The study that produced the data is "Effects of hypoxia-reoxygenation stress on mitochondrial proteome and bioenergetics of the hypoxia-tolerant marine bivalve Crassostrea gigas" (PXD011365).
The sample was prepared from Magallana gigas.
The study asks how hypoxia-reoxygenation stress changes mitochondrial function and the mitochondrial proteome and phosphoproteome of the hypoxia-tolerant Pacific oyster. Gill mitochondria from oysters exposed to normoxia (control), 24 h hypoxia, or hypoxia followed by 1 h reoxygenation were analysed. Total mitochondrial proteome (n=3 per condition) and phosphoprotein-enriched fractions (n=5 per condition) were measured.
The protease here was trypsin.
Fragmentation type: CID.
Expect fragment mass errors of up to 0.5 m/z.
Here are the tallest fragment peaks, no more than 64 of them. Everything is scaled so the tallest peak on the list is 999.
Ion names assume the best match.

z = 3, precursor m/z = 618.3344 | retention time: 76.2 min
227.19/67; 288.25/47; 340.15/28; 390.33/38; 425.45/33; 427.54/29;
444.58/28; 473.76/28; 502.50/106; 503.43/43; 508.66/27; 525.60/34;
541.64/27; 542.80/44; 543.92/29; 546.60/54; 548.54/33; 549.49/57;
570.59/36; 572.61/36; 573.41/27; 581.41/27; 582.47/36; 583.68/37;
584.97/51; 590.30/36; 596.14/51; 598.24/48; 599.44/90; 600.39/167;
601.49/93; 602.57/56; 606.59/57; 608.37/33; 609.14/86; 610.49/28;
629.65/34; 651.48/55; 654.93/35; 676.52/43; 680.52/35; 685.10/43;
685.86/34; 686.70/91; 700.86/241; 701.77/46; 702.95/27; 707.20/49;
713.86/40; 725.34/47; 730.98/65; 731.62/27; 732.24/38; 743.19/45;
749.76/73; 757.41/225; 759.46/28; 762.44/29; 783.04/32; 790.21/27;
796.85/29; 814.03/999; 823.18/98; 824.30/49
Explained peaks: 814.03: y13++ | 700.86: y11++ | 757.41: y12++ | 609.14: b10-H2O++ | 227.19: b2
Potential peptides: {"LILIVDFWHPDIDEK": "95%"}
Mods: none; Formula: C89H133N19O24; Precursor error: +2.3 ppm; Cleavages seen: 3 of 14; Neutral mass: 1851.981 Da; Residues the ladder does not order: V5-K15